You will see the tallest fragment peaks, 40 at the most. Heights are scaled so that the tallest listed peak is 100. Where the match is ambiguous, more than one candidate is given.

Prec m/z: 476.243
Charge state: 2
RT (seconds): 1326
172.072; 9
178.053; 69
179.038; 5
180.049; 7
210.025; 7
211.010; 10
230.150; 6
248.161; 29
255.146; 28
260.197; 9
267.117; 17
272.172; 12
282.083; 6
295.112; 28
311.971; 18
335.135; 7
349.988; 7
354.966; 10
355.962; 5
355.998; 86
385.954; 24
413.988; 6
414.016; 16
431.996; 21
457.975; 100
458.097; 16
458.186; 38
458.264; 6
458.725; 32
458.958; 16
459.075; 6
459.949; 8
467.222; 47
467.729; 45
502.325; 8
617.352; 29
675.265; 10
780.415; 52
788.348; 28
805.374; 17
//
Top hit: GNYDEIIK, 98%
Calculated mass: 950.4709 Da; Backbone bonds with an ion: 5 of 7; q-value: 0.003; Measured neutral mass: 950.471 Da; Residues the ladder does not order: G1-N2, E5-I6
Peak labels:
b2: 172.072
y2: 260.197
b3: 335.135
precursor-NH3++: 467.729
y4: 502.325
y5: 617.352
b6-NH3: 675.265
y6: 780.415
b7-NH3: 788.348
b7: 805.374

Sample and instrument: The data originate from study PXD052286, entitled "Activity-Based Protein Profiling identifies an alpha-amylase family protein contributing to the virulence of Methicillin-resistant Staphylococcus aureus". This sample is of Staphylococcus aureus origin. Activity-based protein profiling was used to find active retaining glycosidases in methicillin-resistant Staphylococcus aureus as possible drug targets. Live USA300 JE2 cells were labelled with a cocktail of three biotinylated glycosidase probes or with DMSO vehicle, in three biological replicates, and the probe-bound proteins were enriched on streptavidin and identified by LC-MS/MS. Candidate enzymes were then tested by CRISPRi silencing for growth, biofilm formation and virulence. Conditions of this sample: strain: USA300 JE2; material: cells; medium: tryptic soy agar with 100 mM MgCl2; time: 24 h growth; extract: streptavidin enrichment of probe-labelled proteins. The digestion used trypsin. Spectra from LTQ Orbitrap, fragmentation method CID.